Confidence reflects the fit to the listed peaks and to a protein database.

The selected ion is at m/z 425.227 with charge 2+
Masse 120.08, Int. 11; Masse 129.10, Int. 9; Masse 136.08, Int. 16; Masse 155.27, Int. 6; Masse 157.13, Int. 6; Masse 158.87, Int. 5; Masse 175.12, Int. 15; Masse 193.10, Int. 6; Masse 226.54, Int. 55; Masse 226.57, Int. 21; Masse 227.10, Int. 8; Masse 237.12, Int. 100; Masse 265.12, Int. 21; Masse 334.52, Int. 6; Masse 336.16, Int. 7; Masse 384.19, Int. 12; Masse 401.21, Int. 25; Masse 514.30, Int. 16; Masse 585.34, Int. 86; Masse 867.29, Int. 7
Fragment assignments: 175.12: y1, 401.21: y3, 514.30: y4, 585.34: y5, 265.12: b2, 336.16: b3, 384.19: y3-17, 237.12: a2, 227.10: internal PE, 136.08: imm(Y)
Best candidate: TYALPER
Assignment confidence: 95%
Molecular formula: C38H60N10O12
Explained intensity: 70%
Cleavages seen: 4 of 6

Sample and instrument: Experimental condition: organism: Fervidobacterium sp; strain: DSM 21710; genome: CP126500. The enzyme used for digestion was trypsin. Acquisition was done on Orbitrap Exploris 480.